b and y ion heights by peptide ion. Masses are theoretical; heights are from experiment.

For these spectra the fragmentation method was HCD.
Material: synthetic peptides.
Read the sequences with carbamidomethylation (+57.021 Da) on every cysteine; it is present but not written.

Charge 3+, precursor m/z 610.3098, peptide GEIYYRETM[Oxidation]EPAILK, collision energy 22
```
pk 147.113 0.01 "y1"
pk 187.071 0.21 "b2"
pk 260.197 0.02 "y2"
pk 300.155 0.13 "b3"
pk 463.219 0.02 "b4"
pk 541.371 0.04 "y5"
pk 602.324 0.07 "y10^2+"
pk 670.413 0.02 "y6"
pk 683.855 0.41 "y11^2+"
pk 765.387 1.00 "y12^2+"
pk 817.449 0.02 "y7"
pk 821.929 0.52 "y13^2+"
```

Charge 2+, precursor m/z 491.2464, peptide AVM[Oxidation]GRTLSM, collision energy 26
```
pk 150.058 0.19 "y1"
pk 171.113 0.29 "b2"
pk 237.090 0.28 "y2"
pk 318.148 0.07 "b3"
pk 373.205 0.03 "b7^2+"
pk 406.194 0.25 "y7^2+"
pk 416.721 0.06 "b8^2+"
pk 455.728 0.15 "y8^2+"
pk 531.271 0.02 "b5"
pk 607.323 0.01 "y5"
pk 632.318 0.04 "b6"
pk 664.345 0.37 "y6"
pk 745.403 0.31 "b7"
pk 811.380 1.00 "y7"
pk 832.435 0.15 "b8"
pk 910.448 0.01 "y8"
```

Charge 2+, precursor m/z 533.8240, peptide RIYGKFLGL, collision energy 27
```
pk 132.102 0.06 "y1"
pk 189.123 0.22 "y2"
pk 302.207 0.17 "y3"
pk 383.224 0.28 "b6^2+"
pk 433.256 0.11 "b3"
pk 439.766 1.00 "b7^2+"
pk 468.277 0.17 "b8^2+"
pk 490.277 0.06 "b4"
pk 618.372 0.61 "b5"
pk 765.441 0.44 "b6"
pk 878.525 0.17 "b7"
```

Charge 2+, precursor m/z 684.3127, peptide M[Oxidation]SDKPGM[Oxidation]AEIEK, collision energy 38
```
pk 147.113 0.73 "y1"
pk 235.075 0.76 "b2"
pk 276.155 0.55 "y2"
pk 350.102 0.43 "b3"
pk 389.239 0.37 "y3"
pk 390.157 0.10 "b7^2+"
pk 425.675 0.12 "b8^2+"
pk 445.718 0.12 "y8^2+"
pk 478.197 0.10 "b4"
pk 490.197 0.10 "b9^2+"
pk 509.766 0.14 "y9^2+"
pk 518.282 0.18 "y4"
pk 567.279 0.04 "y10^2+"
pk 589.319 0.20 "y5"
pk 610.795 0.06 "y11^2+"
pk 632.271 0.04 "b6"
pk 736.355 0.04 "y6"
pk 779.306 0.04 "b7"
pk 793.376 0.14 "y7"
pk 850.343 0.06 "b8"
pk 890.429 1.00 "y8"
pk 979.386 0.22 "b9"
pk 1018.524 0.06 "y9"
pk 1092.470 0.04 "b10"
pk 1133.551 0.06 "y10"
```

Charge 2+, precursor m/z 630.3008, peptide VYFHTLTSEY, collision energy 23
```
pk 182.081 1.00 "y1"
pk 263.139 0.13 "b2"
pk 311.124 0.11 "y2"
pk 398.156 0.11 "y3"
pk 431.727 0.06 "b7^2+"
pk 475.243 0.04 "b8^2+"
pk 499.203 0.07 "y4"
pk 539.764 0.22 "b9^2+"
pk 547.266 0.05 "b4"
pk 612.288 0.13 "y5"
pk 648.314 0.08 "b5"
pk 761.398 0.26 "b6"
pk 862.446 0.34 "b7"
pk 949.478 0.23 "b8"
pk 997.463 0.22 "y8"
pk 1078.520 0.83 "b9"
pk 1160.526 0.07 "y9"
```

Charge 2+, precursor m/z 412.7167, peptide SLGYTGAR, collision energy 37
```
pk 175.119 0.22 "y1"
pk 201.123 0.18 "b2"
pk 246.156 0.02 "y2"
pk 258.145 0.05 "b3"
pk 303.178 0.10 "y3"
pk 404.225 0.23 "y4"
pk 567.289 0.10 "y5"
pk 624.310 1.00 "y6"
pk 737.394 0.01 "y7"
```

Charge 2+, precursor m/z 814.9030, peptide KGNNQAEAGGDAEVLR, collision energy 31
```
pk 175.119 0.27 "y1"
pk 186.124 0.02 "b2"
pk 288.203 0.08 "y2"
pk 300.167 0.12 "b3"
pk 387.271 0.21 "y3"
pk 414.210 0.11 "b4"
pk 516.314 0.04 "y4"
pk 542.268 0.10 "b5"
pk 587.351 0.72 "y5"
pk 613.305 0.17 "b6"
pk 621.771 0.03 "b13^2+"
pk 702.378 0.03 "y6"
pk 742.348 0.24 "b7"
pk 750.856 0.06 "y15^2+"
pk 759.400 0.18 "y7"
pk 813.385 0.13 "b8"
pk 816.421 0.67 "y8"
pk 870.406 0.03 "b9"
pk 887.458 0.88 "y9"
pk 1016.501 0.73 "y10"
pk 1042.455 0.28 "b11"
pk 1087.538 1.00 "y11"
pk 1113.492 0.03 "b12"
pk 1215.596 0.23 "y12"
pk 1242.535 0.12 "b13"
pk 1329.639 0.16 "y13"
pk 1341.603 0.06 "b14"
pk 1443.682 0.03 "y14"
pk 1454.687 0.04 "b15"
pk 1500.704 0.25 "y15"
```

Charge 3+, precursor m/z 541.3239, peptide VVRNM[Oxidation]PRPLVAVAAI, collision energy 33
```
pk 132.102 0.40 "y1"
pk 203.139 0.26 "y2"
pk 274.176 0.02 "y3"
pk 355.245 0.01 "b3"
pk 540.311 0.04 "b9^2+"
pk 589.845 0.15 "b10^2+"
pk 625.364 0.83 "b11^2+"
pk 656.434 0.01 "y7"
pk 674.898 0.90 "b12^2+"
pk 710.416 1.00 "b13^2+"
pk 745.935 0.48 "b14^2+"
```

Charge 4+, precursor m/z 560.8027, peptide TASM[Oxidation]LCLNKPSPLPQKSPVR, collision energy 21
```
pk 173.092 0.29 "b2"
pk 574.322 0.05 "y15^3+"
pk 603.354 0.10 "y11^2+"
pk 612.017 0.05 "y16^3+"
pk 661.029 0.05 "y17^3+"
pk 690.040 1.00 "y18^3+"
pk 713.719 0.05 "y19^3+"
```

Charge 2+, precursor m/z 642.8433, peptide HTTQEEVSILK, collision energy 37
```
pk 147.113 0.96 "y1"
pk 239.114 1.00 "b2"
pk 260.197 0.90 "y2"
pk 299.135 0.07 "b5^2+"
pk 340.162 0.09 "b3"
pk 363.656 0.12 "b6^2+"
pk 373.281 0.12 "y3"
pk 413.190 0.03 "b7^2+"
pk 456.707 0.17 "b8^2+"
pk 460.313 0.45 "y4"
pk 468.220 0.21 "b4"
pk 559.381 0.15 "y5"
pk 597.263 0.46 "b5"
pk 688.424 0.04 "y6"
pk 726.305 0.76 "b6"
pk 817.467 0.10 "y7"
pk 825.374 0.37 "b7"
pk 912.406 0.44 "b8"
pk 1025.490 0.07 "b9"
pk 1046.573 0.18 "y9"
pk 1147.620 0.16 "y10"
```